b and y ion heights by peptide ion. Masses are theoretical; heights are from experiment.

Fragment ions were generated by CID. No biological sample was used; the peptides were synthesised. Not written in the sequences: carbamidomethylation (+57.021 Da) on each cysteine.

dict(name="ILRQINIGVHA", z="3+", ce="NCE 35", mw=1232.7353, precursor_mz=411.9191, productMz=np.array([227.11,248.65,256.17,305.67,312.71,326.18,362.21,369.73,383.28,426.24,454.79,496.29,504.29,511.34,560.83,572.85,610.33,624.42,738.46]), rel=np.array([160,40,30,40,150,70,40,300,999,160,10,639,609,120,300,20,230,80,140]), assignment=["y2","y5^2","b4^2","y6^2","b5^2","y3","y7^2","b6^2","b3","y8^2","b8^2","y5","y9^2","b4","y10^2","b10^2","y6","b5","b6"])

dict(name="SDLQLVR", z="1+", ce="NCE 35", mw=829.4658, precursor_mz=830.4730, productMz=np.array([444.21,557.29,628.41,656.36]), rel=np.array([10,40,999,10]), assignment=["b4","b5","y5","b6"])

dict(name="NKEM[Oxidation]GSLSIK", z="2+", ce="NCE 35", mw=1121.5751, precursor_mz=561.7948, productMz=np.array([243.15,260.20,347.23,372.19,376.20,432.20,440.73,460.31,488.74,504.77,519.22,547.34,604.37,663.28,751.40,776.36,863.39,880.44,976.48]), rel=np.array([207,34,103,241,34,34,69,310,34,827,103,138,207,34,517,103,207,999,138]), assignment=["b2","y2","y3","b3","y7^2","b8^2","y8^2","y4","b9^2","y9^2","b4","y5","y6","b6","y7","b7","b8","y8","b9"])

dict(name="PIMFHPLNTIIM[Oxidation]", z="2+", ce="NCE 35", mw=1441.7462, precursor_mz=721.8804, productMz=np.array([279.14,342.18,392.22,475.75,489.25,493.27,526.27,551.29,582.82,607.31,616.81,626.31,639.36,673.35,817.45,836.45,950.49,954.51,1051.54,1101.58,1164.62,1232.62,1277.71]), rel=np.array([366,67,33,100,67,100,233,33,466,233,166,566,500,366,366,266,166,166,200,67,999,100,599]), assignment=["y2","b3","y3","b8^2","b4","y4","b9^2","y9^2","b10^2","y5","y10^2","b5","b11^2","y11^2","y7","b7","b8","y8","b9","y9","b10","y10","b11"])